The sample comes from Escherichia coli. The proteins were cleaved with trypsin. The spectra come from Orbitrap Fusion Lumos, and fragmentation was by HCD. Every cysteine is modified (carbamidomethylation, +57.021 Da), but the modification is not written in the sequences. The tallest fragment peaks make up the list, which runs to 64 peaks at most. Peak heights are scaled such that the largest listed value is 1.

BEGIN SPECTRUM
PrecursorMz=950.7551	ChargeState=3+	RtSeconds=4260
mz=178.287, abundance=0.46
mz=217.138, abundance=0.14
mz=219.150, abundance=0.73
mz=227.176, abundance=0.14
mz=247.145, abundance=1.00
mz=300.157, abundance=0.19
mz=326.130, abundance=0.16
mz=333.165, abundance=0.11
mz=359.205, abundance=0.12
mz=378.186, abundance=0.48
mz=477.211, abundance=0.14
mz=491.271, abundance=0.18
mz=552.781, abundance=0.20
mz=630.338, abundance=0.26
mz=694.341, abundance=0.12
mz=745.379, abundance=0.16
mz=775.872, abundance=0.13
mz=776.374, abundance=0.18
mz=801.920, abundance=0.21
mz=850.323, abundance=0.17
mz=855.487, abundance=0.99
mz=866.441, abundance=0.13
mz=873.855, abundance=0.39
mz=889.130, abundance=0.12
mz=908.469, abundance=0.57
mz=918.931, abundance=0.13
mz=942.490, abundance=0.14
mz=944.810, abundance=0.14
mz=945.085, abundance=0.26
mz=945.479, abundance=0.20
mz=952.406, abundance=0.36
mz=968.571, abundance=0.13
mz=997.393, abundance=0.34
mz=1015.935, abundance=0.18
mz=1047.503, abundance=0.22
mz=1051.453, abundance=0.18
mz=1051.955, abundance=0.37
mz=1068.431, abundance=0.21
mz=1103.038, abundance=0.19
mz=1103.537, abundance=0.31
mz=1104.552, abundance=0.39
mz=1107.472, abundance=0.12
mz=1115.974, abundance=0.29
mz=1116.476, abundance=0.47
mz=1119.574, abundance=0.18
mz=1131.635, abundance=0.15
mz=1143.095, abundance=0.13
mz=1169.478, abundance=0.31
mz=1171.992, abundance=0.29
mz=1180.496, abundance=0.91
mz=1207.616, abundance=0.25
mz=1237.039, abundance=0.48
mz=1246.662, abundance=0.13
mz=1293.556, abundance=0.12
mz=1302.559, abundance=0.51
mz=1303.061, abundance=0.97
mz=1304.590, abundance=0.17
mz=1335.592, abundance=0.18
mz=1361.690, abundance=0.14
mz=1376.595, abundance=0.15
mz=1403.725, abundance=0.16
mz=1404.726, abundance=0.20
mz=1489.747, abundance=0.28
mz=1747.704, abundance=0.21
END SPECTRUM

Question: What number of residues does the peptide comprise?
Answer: Peptide length = 24 residues.

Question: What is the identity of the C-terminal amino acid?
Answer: Y, tyrosine.

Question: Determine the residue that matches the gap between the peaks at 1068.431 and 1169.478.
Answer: The step is 101.047; threonine (T) has residue mass 101.048 and matches it.

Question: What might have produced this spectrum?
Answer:
#1 VFMIEEAQRPGEYMTAFEDEHGTY, probability 0.99

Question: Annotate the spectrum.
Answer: 219.15 is a2 | 247.15 is b2 | 378.19 is b3 | 477.21 is y4 | 491.27 is b4 | 552.78 is b9(2+) | 694.34 is b12(2+) | 775.87 is b13(2+) | 776.37 is b13(2+) iso1 | 850.32 is y7 | 873.86 is y15(2+) | 945.09 is parent-17(3+) | 997.39 is y8 | 1015.94 is y17(2+) | 1051.45 is y18(2+) | 1051.96 is y18(2+) iso1 | 1068.43 is y9 | 1104.55 is b9 | 1107.47 is y19-17(2+) | 1115.97 is y19(2+) | 1116.48 is y19(2+) iso1 | 1169.48 is y10 | 1171.99 is y20-17(2+) | 1180.50 is y20(2+) | 1237.04 is y21(2+) | 1293.56 is y22-18(2+) | 1302.56 is y22(2+) | 1303.06 is y22(2+) iso1